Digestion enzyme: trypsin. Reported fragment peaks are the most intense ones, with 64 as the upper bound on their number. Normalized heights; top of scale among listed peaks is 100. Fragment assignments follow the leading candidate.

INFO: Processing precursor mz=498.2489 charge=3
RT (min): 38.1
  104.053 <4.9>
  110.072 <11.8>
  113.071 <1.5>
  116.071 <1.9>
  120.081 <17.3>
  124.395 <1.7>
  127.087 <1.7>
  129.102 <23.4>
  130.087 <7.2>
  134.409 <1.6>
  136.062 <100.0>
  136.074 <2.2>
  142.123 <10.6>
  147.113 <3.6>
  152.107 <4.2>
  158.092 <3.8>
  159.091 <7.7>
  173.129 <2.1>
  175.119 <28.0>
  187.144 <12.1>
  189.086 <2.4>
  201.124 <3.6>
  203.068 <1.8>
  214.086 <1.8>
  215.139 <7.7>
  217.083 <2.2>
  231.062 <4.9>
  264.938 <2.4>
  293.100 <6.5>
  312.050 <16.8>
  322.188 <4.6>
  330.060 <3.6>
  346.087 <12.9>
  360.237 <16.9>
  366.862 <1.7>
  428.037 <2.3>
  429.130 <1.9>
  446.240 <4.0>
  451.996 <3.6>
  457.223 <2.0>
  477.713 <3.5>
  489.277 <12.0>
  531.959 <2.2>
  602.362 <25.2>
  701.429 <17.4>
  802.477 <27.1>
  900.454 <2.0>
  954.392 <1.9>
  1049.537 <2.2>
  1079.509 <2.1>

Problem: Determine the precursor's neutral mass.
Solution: The calculation (m/z − 1.00728) × 3 returns 1491.725 Da.

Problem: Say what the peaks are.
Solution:
175.119: y(1)
360.237: y(3)
489.277: y(4)
602.362: y(5)
701.429: y(6)
802.477: y(7)
215.139: b(2)
158.092: y(1)-NH3
187.144: a(2)
346.087: internal DDD
104.053: imm. M

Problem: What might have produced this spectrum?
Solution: LTDDDMTVIEGKR
Match confidence: 0.99